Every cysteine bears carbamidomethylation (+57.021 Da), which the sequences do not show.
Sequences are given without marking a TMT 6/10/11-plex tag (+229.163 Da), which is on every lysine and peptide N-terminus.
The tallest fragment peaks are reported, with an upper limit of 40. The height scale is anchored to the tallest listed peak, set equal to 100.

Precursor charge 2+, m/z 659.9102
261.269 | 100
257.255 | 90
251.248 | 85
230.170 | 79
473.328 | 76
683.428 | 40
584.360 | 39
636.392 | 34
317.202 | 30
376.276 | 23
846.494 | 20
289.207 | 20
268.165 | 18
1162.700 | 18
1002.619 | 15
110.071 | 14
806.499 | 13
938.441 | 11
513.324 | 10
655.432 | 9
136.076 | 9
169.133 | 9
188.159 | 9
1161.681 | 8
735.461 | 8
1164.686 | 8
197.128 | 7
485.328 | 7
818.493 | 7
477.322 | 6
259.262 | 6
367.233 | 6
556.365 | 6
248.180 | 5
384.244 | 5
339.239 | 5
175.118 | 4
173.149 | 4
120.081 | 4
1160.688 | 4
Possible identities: {"SPVAVYPK": 0.99}
Monoisotopic mass: 1317.8062 Da | Error: -0.3 ppm | Share of listed intensity explained: 54% | Cleavages seen: 6 of 7 | Protein's organism: Mytilus galloprovincialis | Precursor neutral mass: 1317.806 Da | Order taken from the database: P2-V3
Peaks accounted for:
261.269 | 100 unassigned
257.255 | 90 unassigned
251.248 | 85 unassigned
230.170 | 79 cleaved tag
473.328 | 76 y2
683.428 | 40 b5
584.360 | 39 b4
636.392 | 34 y3
317.202 | 30 b1
376.276 | 23 y1
846.494 | 20 b6
289.207 | 20 a1
268.165 | 18 internal PVA
1162.700 | 18 unassigned
1002.619 | 15 y7
110.071 | 14 unassigned
806.499 | 13 y5
938.441 | 11 unassigned
513.324 | 10 b3
655.432 | 9 a5
136.076 | 9 imm(Y)
169.133 | 9 unassigned
188.159 | 9 unassigned
1161.681 | 8 unassigned
735.461 | 8 y4
1164.686 | 8 unassigned
197.128 | 7 unassigned
485.328 | 7 a3
818.493 | 7 a6
477.322 | 6 unassigned
259.262 | 6 unassigned
367.233 | 6 internal PVAV
556.365 | 6 a4
248.180 | 5 unassigned
384.244 | 5 unassigned
339.239 | 5 unassigned
175.118 | 4 unassigned
173.149 | 4 unassigned
120.081 | 4 unassigned
1160.688 | 4 unassigned

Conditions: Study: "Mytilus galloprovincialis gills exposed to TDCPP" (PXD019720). In terms of species, the sample is from Mytilus galloprovincialis. The sample: run type: fraction series; material: gills; mixed conditions: control, solvent control (acetone) and TDCPP 10 µg/L at 7 and 28 days; extract: high pH reversed-phase peptide fraction; fraction: fraction 6. Proteins were proteolysed with trypsin. Run on LTQ Orbitrap Elite.